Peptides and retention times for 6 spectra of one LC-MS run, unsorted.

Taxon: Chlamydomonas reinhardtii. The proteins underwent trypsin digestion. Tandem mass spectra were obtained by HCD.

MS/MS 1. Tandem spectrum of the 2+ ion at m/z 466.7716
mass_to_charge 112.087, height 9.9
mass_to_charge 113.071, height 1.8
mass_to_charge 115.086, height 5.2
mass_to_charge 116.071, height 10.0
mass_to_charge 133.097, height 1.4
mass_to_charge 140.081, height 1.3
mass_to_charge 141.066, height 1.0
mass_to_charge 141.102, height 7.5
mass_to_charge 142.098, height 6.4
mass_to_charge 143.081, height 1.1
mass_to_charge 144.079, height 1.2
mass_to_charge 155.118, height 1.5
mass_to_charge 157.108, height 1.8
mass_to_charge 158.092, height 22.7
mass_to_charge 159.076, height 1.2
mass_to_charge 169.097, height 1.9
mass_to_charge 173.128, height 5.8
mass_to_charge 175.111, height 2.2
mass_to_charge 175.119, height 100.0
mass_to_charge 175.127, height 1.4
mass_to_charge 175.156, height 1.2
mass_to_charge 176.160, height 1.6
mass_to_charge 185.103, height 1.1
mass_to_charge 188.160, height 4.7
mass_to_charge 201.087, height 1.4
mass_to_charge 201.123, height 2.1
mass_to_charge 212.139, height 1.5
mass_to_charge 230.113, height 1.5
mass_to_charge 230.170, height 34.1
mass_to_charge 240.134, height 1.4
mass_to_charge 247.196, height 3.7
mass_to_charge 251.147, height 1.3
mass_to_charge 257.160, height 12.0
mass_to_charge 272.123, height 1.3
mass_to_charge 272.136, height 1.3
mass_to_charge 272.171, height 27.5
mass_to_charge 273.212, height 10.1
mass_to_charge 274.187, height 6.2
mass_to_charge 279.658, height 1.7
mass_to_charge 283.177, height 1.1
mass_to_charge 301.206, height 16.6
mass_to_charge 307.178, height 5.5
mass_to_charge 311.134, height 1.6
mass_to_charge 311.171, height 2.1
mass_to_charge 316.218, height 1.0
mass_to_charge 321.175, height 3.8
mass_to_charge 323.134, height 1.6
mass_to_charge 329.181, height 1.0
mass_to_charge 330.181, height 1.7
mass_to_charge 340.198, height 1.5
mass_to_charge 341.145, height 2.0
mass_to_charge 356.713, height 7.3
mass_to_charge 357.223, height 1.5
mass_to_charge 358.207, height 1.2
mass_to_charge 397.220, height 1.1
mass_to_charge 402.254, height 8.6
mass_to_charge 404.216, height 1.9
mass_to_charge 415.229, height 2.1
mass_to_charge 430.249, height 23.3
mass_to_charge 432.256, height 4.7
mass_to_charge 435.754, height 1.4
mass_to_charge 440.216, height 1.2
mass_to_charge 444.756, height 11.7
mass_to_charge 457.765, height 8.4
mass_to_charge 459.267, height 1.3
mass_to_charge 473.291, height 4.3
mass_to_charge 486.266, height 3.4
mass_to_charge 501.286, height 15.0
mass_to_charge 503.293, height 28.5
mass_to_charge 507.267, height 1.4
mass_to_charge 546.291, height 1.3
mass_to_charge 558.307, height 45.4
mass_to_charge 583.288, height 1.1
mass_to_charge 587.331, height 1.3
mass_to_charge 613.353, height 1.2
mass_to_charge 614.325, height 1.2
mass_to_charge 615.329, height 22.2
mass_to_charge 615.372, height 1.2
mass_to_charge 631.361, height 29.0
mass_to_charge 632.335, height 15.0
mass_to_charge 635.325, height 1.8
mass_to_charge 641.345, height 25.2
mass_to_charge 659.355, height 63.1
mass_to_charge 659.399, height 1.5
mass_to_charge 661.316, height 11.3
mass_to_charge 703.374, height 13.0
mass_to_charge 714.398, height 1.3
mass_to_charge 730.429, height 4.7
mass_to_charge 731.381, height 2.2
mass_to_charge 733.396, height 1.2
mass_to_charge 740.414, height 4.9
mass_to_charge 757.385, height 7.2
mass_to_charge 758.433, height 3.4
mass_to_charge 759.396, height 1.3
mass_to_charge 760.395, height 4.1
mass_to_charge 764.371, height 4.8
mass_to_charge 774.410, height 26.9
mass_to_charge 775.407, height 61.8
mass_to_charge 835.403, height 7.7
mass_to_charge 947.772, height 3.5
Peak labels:
175.119	y1 +R
274.187	y2 +V
432.256	y4 +GT
503.293	y5 +A
632.335	y6 +E
301.206	b1 +(tmt)-A
430.249	b2 +E
501.286	b3 +A
558.307	b4 +G
659.355	b5 +T
157.108	y1-18
158.092	y1-17
257.160	y2-17
357.223	y3-18
358.207	y3-17
415.229	y4-17
486.266	y5-17
614.325	y6-18
641.345	b5-18
740.414	b6-18
273.212	a1
402.254	a2
473.291	a3
631.361	a5
457.765	prec-18(2+)
141.066	int GT-18
159.076	int GT
173.128	int TV-28
201.087	int EA
201.123	int TV
230.113	int AGT
329.181	int AGTV
112.087	Imm-R-17
230.170	cleaved tag
Candidates: {"(tmt)-AEAGTVR": "very strong, 99%"}
RT (min): 89.2

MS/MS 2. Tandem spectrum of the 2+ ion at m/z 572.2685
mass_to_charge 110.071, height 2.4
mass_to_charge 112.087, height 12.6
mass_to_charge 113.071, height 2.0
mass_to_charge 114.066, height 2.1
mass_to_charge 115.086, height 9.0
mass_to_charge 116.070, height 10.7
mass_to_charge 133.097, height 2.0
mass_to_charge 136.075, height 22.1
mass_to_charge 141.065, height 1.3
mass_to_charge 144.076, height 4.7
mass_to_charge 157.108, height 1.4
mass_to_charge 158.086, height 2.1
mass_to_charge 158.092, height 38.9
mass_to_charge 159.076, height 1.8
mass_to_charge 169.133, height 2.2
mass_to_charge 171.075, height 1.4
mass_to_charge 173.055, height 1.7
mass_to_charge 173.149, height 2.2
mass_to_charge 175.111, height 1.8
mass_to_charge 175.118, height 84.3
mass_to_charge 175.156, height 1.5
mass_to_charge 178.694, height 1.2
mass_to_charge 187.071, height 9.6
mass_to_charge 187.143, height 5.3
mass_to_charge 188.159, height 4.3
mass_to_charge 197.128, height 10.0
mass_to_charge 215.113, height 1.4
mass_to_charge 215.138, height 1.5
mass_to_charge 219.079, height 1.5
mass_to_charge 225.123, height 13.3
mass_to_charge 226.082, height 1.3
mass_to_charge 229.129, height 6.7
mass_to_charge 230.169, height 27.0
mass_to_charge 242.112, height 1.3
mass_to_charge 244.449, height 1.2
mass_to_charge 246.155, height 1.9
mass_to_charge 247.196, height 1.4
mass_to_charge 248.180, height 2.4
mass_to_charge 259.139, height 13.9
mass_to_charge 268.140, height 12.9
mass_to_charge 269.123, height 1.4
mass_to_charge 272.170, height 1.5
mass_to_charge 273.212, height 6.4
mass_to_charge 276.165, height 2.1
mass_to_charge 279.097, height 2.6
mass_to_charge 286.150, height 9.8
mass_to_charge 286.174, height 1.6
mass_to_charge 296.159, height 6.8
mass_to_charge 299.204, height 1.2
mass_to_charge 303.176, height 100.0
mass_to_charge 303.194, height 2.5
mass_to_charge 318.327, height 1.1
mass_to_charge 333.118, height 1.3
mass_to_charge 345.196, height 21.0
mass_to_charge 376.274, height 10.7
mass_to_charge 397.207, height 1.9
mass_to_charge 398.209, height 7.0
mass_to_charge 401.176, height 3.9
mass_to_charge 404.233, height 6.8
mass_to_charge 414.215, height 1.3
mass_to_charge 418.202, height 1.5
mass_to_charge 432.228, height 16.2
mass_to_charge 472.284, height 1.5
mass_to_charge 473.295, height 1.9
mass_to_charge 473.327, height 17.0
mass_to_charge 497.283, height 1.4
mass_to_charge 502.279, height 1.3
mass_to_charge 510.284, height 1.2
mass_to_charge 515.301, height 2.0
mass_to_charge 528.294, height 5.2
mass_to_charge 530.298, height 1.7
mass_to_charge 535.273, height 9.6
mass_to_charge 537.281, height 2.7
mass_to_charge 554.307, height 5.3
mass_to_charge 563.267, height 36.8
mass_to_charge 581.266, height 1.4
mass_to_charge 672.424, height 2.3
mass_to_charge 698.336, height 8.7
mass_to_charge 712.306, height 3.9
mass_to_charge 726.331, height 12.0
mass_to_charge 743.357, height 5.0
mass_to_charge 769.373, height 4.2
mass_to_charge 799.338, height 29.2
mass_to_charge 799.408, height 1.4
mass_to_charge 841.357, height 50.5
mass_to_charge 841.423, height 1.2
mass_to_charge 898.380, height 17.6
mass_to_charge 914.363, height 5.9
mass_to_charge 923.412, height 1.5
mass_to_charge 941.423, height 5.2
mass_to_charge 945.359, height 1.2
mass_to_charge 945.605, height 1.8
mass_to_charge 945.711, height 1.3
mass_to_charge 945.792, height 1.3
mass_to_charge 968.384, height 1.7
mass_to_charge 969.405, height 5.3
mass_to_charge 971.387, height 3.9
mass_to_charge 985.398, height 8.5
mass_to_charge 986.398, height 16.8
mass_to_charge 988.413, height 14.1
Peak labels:
175.118	y1 +R
246.155	y2 +A
303.176	y3 +G
418.202	y4 +D
581.266	y5 +Y
712.306	y6 +M
799.338	y7 +S
345.196	b1 +(tmt)-D
432.228	b2 +S
563.267	b3 +M
726.331	b4 +Y
841.357	b5 +D
898.380	b6 +G
157.108	y1-18
158.092	y1-17
229.129	y2-17
286.150	y3-17
401.176	y4-17
414.215	b2-18
404.233	a2
535.273	a3
698.336	a4
173.055	int DG
219.079	int SM
279.097	int YD
112.087	Imm-R-17
136.075	Imm-Y
230.169	cleaved tag
Candidates: {"(tmt)-DSMYDGAR": "very strong, 99%"}
RT (min): 146.2

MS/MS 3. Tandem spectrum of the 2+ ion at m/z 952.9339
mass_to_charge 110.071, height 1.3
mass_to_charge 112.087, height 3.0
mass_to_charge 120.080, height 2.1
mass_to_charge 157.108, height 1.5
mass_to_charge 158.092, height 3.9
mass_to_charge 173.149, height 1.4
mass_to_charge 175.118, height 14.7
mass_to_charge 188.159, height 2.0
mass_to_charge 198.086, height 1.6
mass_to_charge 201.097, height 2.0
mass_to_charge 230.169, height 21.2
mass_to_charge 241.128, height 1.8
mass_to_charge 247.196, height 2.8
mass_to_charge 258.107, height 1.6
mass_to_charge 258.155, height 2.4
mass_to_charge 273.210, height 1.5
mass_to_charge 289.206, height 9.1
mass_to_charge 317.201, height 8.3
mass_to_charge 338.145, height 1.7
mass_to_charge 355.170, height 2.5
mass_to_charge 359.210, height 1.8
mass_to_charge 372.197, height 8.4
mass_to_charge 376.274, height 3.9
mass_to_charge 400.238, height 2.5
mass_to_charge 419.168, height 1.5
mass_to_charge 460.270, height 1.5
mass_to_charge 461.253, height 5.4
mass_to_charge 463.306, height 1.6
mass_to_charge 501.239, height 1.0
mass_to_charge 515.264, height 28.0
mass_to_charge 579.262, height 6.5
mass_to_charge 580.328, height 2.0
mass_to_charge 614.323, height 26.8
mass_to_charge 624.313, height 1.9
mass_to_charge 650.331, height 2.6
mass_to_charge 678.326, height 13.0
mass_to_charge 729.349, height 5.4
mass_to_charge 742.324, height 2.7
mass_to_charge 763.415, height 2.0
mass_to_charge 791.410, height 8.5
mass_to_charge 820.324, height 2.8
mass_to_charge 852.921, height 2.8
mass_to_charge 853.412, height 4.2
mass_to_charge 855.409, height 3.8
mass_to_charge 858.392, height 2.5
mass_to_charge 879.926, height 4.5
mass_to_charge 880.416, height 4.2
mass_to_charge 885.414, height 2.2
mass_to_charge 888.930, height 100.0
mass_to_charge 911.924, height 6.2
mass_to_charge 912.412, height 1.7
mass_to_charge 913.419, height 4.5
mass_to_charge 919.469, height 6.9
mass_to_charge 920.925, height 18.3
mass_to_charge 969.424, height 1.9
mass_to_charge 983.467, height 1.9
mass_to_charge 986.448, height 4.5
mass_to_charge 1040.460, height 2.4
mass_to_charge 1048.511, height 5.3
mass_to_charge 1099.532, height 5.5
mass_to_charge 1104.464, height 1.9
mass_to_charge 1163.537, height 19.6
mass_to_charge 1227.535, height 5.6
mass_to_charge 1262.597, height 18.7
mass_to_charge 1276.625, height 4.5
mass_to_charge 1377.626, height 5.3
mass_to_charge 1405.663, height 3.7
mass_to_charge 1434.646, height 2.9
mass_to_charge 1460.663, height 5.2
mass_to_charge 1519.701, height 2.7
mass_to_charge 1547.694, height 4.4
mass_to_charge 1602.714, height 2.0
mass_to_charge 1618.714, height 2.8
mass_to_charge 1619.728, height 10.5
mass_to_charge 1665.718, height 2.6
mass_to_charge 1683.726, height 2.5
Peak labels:
175.118	y1 +R
678.326	y5
1163.537	y9
317.201	b1 +(tmt)-S
579.262	b3 +M(ox)D
742.324	b4 +Y
855.409	b5 +L
983.467	b6 +Q
1227.535	b8 +ED
157.108	y1-18
158.092	y1-17
258.155	y2-64
372.197	y3-64
419.168	y3-17
501.239	y4-64
614.323	y5-64
729.349	y6-64
858.392	y7-64
986.448	y8-64
1099.532	y9-64
1262.597	y10-64
1377.626	y11-64
400.238	b2-64
515.264	b3-64
791.410	b5-64
919.469	b6-64
1048.511	b7-64
1276.625	b9-64
1405.663	b10-64
1519.701	b11-64
289.206	a1
920.925	prec-64(2+)
112.087	Imm-R-17
230.169	cleaved tag
Candidates: {"(tmt)-SM(ox)DYLQEDIENM(ox)R": "very strong, 99%"}
RT (min): 226.6

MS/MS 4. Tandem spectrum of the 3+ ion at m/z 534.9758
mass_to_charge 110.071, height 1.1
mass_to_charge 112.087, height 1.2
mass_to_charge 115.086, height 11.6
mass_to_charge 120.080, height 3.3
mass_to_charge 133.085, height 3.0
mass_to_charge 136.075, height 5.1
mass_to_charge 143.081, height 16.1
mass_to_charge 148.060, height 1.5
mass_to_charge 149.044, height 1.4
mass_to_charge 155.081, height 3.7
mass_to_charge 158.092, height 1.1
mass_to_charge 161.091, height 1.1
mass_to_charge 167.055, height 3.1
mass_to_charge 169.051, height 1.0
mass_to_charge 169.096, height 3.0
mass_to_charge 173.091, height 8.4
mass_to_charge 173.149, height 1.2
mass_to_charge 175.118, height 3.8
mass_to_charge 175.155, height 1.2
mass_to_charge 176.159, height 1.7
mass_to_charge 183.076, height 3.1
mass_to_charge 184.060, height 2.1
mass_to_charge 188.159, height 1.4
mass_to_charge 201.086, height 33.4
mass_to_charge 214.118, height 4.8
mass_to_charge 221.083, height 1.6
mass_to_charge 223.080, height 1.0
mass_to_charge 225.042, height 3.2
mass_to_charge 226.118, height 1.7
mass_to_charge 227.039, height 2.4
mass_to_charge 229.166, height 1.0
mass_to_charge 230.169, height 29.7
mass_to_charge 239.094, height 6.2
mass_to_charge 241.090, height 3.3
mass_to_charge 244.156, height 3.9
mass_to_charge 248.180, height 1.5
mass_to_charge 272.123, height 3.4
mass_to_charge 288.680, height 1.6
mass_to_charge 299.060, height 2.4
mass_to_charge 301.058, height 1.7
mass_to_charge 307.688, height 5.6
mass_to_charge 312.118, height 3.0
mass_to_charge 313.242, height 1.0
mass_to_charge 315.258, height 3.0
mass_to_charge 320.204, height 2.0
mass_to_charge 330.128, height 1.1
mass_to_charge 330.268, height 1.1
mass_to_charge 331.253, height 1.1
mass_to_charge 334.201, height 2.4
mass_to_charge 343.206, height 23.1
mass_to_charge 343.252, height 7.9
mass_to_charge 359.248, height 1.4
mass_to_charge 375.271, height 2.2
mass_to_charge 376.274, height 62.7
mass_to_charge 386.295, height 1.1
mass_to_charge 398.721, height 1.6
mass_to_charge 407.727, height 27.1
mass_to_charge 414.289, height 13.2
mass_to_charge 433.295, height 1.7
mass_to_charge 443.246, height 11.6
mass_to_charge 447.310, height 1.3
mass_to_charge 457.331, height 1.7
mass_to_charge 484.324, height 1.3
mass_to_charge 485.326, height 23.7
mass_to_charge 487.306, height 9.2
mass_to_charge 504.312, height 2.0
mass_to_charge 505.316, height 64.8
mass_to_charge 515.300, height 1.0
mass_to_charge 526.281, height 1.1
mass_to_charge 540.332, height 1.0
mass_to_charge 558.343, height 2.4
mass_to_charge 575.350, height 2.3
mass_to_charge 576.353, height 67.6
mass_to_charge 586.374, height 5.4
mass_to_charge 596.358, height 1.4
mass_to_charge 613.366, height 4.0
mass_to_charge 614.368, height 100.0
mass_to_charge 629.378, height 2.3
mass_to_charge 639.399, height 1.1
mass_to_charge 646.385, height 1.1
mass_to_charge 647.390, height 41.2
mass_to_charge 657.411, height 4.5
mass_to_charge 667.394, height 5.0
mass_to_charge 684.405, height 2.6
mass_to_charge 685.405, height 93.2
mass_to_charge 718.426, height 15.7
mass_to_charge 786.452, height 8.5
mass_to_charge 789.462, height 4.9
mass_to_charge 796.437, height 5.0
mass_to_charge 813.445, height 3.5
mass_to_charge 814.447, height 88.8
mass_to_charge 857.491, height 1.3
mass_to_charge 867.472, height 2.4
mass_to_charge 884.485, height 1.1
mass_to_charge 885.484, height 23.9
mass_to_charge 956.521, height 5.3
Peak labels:
376.274	y1 +K(tmt)
505.316	y2 +E
576.353	y3 +A
288.680	y3(2+)
647.390	y4 +A
718.426	y5 +A
789.462	y6 +A
343.252	b1 +(tmt)-L
414.289	b2 +A
485.326	b3 +A
614.368	b4 +E
685.405	b5 +A
814.447	b6 +E
885.484	b7 +A
956.521	b8 +A
359.248	y1-17
487.306	y2-18
244.156	y2-18(2+)
558.343	y3-18
629.378	y4-18
596.358	b4-18
667.394	b5-18
796.437	b6-18
867.472	b7-18
315.258	a1
386.295	a2
457.331	a3
586.374	a4
657.411	a5
786.452	a6
857.491	a7
115.086	int AA-28
143.081	int AA
173.091	int AE-28
183.076	int AE-18
201.086	int AE
214.118	int AAA
272.123	int AAE
312.118	int EAE-18
330.128	int EAE
230.169	cleaved tag
Candidates: {"(tmt)-LAAEAEAAAAEK(tmt)": "very strong, 99%"}
RT (min): 229.5

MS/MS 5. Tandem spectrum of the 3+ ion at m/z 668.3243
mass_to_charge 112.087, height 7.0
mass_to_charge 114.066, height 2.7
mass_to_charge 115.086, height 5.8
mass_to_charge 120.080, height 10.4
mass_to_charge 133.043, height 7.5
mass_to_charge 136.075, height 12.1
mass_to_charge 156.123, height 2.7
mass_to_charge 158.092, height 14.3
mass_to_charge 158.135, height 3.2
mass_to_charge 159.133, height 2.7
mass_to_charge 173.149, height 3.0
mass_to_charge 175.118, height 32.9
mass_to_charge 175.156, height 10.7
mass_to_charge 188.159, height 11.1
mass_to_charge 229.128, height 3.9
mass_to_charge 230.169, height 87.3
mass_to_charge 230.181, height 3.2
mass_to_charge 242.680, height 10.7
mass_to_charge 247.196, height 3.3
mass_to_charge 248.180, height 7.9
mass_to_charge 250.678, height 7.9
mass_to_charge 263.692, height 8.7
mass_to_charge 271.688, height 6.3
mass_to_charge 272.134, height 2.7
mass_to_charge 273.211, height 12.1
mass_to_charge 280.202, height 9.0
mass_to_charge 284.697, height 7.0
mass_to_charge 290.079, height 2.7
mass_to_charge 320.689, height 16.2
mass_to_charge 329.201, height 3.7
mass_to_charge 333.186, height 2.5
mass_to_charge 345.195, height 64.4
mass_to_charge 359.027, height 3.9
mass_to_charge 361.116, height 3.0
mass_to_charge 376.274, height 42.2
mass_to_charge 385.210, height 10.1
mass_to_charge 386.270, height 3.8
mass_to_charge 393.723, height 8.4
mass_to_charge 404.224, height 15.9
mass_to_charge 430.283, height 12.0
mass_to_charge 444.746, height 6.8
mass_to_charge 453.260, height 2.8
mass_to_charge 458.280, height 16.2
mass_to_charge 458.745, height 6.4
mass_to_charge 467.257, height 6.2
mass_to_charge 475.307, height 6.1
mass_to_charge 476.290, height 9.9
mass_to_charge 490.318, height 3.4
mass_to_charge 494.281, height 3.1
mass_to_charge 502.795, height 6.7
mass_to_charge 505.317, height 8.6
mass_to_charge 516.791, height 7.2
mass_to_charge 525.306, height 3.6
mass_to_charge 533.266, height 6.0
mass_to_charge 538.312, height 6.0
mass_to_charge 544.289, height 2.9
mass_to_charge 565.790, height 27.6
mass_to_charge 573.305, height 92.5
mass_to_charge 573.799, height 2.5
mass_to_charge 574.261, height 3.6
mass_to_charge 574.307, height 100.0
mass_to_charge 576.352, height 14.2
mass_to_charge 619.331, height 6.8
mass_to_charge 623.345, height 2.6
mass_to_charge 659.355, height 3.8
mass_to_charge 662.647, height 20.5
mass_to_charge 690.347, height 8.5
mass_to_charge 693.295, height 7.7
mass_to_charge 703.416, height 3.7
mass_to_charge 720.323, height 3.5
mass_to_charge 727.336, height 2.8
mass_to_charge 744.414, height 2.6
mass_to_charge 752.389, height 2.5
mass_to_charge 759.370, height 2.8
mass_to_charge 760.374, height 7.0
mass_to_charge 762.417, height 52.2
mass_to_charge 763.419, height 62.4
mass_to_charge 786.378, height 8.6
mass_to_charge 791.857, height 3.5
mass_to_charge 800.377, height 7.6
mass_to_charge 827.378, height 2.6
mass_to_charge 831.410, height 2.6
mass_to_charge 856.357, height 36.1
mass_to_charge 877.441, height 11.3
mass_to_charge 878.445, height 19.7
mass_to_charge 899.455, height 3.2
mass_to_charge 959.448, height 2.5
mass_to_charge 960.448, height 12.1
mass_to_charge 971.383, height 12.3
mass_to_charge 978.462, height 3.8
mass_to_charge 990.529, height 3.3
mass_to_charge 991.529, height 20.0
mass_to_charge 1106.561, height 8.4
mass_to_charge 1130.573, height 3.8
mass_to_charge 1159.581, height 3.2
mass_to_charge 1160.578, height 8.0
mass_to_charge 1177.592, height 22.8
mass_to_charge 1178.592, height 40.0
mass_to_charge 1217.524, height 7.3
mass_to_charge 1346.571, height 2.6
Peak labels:
175.118	y1 +R
333.186	y3 +SA
404.224	y4 +A
533.266	y5 +E
693.295	y6 +C(cam)
856.357	y7 +Y
971.383	y8 +D
1217.524	y10 +FV
1346.571	y11 +E
386.270	b1 +(tmt)-R
271.688	b2(2+) +R
329.201	b3(2+) +D
393.723	b4(2+) +E
467.257	b5(2+) +F
516.791	b6(2+) +V
574.307	b7(2+) +D
800.377	b10(2+) +YC(cam)E
158.092	y1-17
229.128	y2-17
320.689	b3-17(2+)
385.210	b4-17(2+)
458.745	b5-17(2+)
1130.573	b7-17
565.790	b7-17(2+)
727.336	b9-17(2+)
791.857	b10-17(2+)
827.378	b11-17(2+)
662.647	prec-17(3+)
361.116	int C(cam)EA
112.087	Imm-R-17
120.080	Imm-F
133.043	Imm-C(cam)
136.075	Imm-Y
230.169	cleaved tag
Candidates: {"(tmt)-RRDEFVDYC(cam)EASAR": "very strong, 99%"}
RT (min): 175.9

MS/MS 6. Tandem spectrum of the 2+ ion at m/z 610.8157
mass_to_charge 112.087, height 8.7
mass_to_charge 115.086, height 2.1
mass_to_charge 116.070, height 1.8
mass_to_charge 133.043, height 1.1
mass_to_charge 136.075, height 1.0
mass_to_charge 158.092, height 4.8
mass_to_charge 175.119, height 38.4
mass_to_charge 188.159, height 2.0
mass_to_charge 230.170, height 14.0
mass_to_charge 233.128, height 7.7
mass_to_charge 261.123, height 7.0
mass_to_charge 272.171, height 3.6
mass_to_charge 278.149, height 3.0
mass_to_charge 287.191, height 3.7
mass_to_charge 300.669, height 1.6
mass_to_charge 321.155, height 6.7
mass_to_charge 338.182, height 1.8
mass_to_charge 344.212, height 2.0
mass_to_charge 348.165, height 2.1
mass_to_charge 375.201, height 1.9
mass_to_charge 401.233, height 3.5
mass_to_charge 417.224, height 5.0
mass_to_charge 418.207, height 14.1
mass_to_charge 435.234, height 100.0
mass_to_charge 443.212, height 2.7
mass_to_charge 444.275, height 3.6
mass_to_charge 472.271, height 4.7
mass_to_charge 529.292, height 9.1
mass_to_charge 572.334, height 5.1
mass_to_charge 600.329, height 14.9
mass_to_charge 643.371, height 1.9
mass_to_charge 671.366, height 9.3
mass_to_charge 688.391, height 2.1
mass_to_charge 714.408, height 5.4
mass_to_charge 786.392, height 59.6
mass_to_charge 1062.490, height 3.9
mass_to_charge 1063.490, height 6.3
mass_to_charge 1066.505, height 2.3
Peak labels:
175.119	y1 +R
338.182	y2 +Y
435.234	y3 +P
287.191	b1 +(tmt)-G
344.212	b2 +G
401.233	b3 +G
472.271	b4 +A
529.292	b5 +G
600.329	b6 +A
671.366	b7 +A
786.392	b8 +D
158.092	y1-17
321.155	y2-17
417.224	y3-18
418.207	y3-17
444.275	a4
572.334	a6
643.371	a7
233.128	int PY-28
261.123	int PY
112.087	Imm-R-17
136.075	Imm-Y
230.170	cleaved tag
Candidates: {"(tmt)-GGGAGAADPYR": "very strong, 99%"}
RT (min): 132.2